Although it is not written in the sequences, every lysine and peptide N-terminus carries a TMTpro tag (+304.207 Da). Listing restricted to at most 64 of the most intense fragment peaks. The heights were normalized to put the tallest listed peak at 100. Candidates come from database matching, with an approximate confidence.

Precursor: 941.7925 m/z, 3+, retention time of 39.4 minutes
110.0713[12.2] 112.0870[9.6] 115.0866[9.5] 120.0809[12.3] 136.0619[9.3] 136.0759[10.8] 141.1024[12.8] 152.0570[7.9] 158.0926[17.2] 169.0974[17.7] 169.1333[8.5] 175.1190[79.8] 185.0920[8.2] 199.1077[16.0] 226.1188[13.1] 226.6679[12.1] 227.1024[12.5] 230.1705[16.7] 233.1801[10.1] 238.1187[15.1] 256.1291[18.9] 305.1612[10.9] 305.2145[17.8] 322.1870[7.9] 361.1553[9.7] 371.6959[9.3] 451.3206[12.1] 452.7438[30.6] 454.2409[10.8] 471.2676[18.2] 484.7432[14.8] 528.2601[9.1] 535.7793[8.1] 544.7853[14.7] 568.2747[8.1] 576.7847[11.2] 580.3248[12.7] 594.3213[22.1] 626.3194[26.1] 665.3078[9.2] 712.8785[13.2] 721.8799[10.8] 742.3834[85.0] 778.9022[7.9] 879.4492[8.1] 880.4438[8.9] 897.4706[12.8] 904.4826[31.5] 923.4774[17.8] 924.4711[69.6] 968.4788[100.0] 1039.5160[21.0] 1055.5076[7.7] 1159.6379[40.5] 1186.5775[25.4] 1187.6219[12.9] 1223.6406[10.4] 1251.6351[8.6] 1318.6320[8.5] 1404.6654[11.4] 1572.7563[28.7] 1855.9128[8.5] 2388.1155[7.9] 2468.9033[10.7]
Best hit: SRSAM(+15.99)DSPVPASMFAPEPSSPGAAR (confidence 0.90)
Modified residues: oxidation on M5
Formula: C113[13C]7H192N32[15N]2O40S2
Theoretical neutral mass: 2822.3652 Da
Explained intensity: 60%
Bonds covered: 11 of 24
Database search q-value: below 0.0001
Protein's organism: Homo sapiens
Observed mass: 2822.356 Da
Stretches of unproven order: S1-D6, P10-A11, S12-M13, P16-E17, P18-S20, P21-A24
Annotated peaks:
110.0713[12.2] [?] 112.0870[9.6] [imm R-NH3] 115.0866[9.5] [?] 120.0809[12.3] [imm F] 136.0619[9.3] [?] 136.0759[10.8] [?] 141.1024[12.8] [int PA-CO] 152.0570[7.9] [?] 158.0926[17.2] [y1-NH3] 169.0974[17.7] [int PA] 169.1333[8.5] [?] 175.1190[79.8] [y1] 185.0920[8.2] [int SP] 199.1077[16.0] [int PE-CO] 226.1188[13.1] [int PGA] 226.6679[12.1] [?] 227.1024[12.5] [int PE] 230.1705[16.7] [?] 233.1801[10.1] [?] 238.1187[15.1] [int PAS-H2O] 256.1291[18.9] [int PAS] 305.1612[10.9] [?] 305.2145[17.8] [tag ion] 322.1870[7.9] [?] 361.1553[9.7] [?] 371.6959[9.3] [y8++] 451.3206[12.1] [?] 452.7438[30.6] [?] 454.2409[10.8] [y5-NH3] 471.2676[18.2] [y5] 484.7432[14.8] [b6++] 528.2601[9.1] [b7++] 535.7793[8.1] [?] 544.7853[14.7] [?] 568.2747[8.1] [b8-NH3++] 576.7847[11.2] [b8++] 580.3248[12.7] [?] 594.3213[22.1] [?] 626.3194[26.1] [b9++] 665.3078[9.2] [?] 712.8785[13.2] [?] 721.8799[10.8] [?] 742.3834[85.0] [y8] 778.9022[7.9] [?] 879.4492[8.1] [?] 880.4438[8.9] [?] 897.4706[12.8] [?] 904.4826[31.5] [b6-CH4SO] 923.4774[17.8] [?] 924.4711[69.6] [?] 968.4788[100.0] [b6] 1039.5160[21.0] [y11] 1055.5076[7.7] [b7] 1159.6379[40.5] [?] 1186.5775[25.4] [y12] 1187.6219[12.9] [?] 1223.6406[10.4] [a9] 1251.6351[8.6] [b9] 1318.6320[8.5] [?] 1404.6654[11.4] [y14] 1572.7563[28.7] [y16] 1855.9128[8.5] [b15] 2388.1155[7.9] [?] 2468.9033[10.7] [?]

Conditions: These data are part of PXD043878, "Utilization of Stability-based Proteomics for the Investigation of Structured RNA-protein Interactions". The analysed material came from Homo sapiens. Sample conditions: strain: LNCaP; material: nuclear lysate. The protease here was trypsin. The instrument in this experiment was Orbitrap Exploris 480; ions were fragmented by HCD.